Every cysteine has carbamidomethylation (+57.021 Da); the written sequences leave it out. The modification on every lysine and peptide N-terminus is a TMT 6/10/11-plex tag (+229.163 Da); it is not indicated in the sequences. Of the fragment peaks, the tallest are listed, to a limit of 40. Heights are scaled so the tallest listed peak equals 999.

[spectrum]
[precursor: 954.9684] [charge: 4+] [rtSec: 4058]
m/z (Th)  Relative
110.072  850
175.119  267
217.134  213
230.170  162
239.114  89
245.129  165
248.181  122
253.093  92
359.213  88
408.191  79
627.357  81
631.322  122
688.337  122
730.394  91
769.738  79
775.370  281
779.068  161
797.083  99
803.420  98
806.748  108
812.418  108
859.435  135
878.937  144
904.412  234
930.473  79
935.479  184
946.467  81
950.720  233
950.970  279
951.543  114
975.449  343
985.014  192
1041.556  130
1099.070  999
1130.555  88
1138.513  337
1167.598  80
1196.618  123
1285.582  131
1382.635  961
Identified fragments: immonium H at 110.072, y1 at 175.119, int. PF-28 at 217.134, whole tag at 230.170, int. HT at 239.114, int. PF at 245.129, int. DH at 253.093, b1 at 359.213, int. PFY at 408.191, b4 at 631.322, y7 at 688.337, b5 at 730.394, y8 at 775.370, b21^3+ at 812.418, b6 at 859.435, b15^2+ at 878.937, y9 at 904.412, b7 at 930.473, b16^2+ at 935.479, p-17^4+ at 950.720, p-17^4+ isotope at 950.970, y10 at 975.449, b17^2+ at 985.014, b18^2+ at 1041.556, b19^2+ at 1099.070, b9 at 1130.555, y11 at 1138.513, b20^2+ at 1167.598, y12 at 1285.582, y13 at 1382.635
Interpretation: EGQSVEAAEAGDRVQIVLDHTPFYAESGGQVGDR
How sure: 0.99
Mods: only the fixed ones; Error: -2.8 ppm; Cleavages seen: 20 of 33; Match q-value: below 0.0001; Precursor neutral mass: 3815.844 Da

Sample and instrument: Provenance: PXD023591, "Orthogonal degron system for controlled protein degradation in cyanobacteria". This one is from Synechococcus elongatus PCC 7942 = FACHB-805. Experimental condition: strain: PCC 7942; method: TMT labelling, nanoLC-MS/MS Q Exactive HF-X, HCD DDA; mixed conditions: uninduced, 2 h induced, 4 h induced degron system (3 replicates each). The sample was digested using trypsin.